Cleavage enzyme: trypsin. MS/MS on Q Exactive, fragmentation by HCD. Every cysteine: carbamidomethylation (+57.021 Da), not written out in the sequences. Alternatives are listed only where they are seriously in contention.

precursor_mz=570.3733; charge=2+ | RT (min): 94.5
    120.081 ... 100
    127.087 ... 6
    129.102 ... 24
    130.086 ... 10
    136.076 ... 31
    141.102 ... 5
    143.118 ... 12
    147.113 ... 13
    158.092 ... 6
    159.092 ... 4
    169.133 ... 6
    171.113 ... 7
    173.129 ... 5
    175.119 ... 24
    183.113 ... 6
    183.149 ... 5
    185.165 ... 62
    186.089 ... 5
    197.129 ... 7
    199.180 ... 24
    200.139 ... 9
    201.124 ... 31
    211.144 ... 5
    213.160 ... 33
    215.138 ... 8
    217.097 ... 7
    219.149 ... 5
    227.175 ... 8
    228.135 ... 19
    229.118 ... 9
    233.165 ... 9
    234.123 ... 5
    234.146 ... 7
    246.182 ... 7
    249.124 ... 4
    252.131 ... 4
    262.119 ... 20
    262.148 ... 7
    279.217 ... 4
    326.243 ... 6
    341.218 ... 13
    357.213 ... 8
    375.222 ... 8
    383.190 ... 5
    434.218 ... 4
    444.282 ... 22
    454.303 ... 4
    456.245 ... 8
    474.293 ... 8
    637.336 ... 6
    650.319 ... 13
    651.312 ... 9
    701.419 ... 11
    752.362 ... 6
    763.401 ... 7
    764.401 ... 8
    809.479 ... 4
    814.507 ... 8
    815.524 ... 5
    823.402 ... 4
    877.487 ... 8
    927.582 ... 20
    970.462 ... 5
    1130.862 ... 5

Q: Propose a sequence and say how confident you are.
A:
- VILINIVEVK (prob. 0.99)

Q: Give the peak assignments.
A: {"129.102": "y1-H2O", "130.086": "y1-NH3", "147.113": "y1", "185.165": "a2", "213.160": "b2", "246.182": "y2", "326.243": "b3", "341.218": "internal LIN", "357.213": "y3-H2O", "375.222": "y3", "454.303": "internal ILIN", "456.245": "internal NIVE", "474.293": "y4", "701.419": "y6", "814.507": "y7", "927.582": "y8"}

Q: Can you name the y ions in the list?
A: y1, y2, y3, y4, y6, y7 and y8.

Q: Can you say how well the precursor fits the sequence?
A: Error -0.4 ppm vs. calculated m/z 570.3735.

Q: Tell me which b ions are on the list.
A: b2 and b3.

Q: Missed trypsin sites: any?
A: None were missed.